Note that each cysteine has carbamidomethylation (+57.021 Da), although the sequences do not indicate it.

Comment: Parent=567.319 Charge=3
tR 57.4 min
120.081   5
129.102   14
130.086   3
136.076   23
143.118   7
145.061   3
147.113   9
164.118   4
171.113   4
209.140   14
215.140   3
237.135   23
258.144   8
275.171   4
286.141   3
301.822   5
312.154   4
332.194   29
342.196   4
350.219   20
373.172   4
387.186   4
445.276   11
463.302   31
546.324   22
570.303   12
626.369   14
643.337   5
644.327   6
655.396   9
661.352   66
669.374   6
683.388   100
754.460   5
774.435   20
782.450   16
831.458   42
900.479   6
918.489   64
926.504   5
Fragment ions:
y1: 147.113
y2: 275.171
y3: 332.194
y4: 445.276
y5: 546.324
y6: 661.352
y7: 774.435
y8: 831.458
y9: 918.489
b2: 237.135
b3: 350.219
b4: 463.302
b5: 626.369
b6: 683.388
b6^2+: 342.196
b7: 782.450
b9: 926.504
y1-H2O: 129.102
y1-NH3: 130.086
y2-NH3: 258.144
y6-H2O: 643.337
y6-NH3: 644.327
y9-H2O: 900.479
a2: 209.140
a6: 655.396
a7: 754.460
internal-GL-CO: 143.118
internal-SG: 145.061
internal-GL: 171.113
internal-TL: 215.140
internal-GLD: 286.141
internal-SGLD: 373.172
internal-GLDT: 387.186
immonium Y: 136.076
Putative peptide: HVILYGVSGLDTLGQK - almost certain, 99%
Modifications: none | Molecular formula: C77H126N20O23 | Calculated mass: 1698.9305 Da | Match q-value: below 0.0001 | Organism: Sordaria macrospora | Observed mass: 1698.935 Da | Order not shown by the fragments: H1-V2

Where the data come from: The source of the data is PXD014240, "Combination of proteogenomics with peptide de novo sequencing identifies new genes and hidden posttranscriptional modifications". Origin (species): Sordaria macrospora. Recorded for this sample: strain: R19027 (wild type); genotype: wild type; genome: PRJNA391581; material: mycelium; time: 7 days; medium: BMM liquid medium; method: trypsin digestion, pH 8. The protease used was trypsin.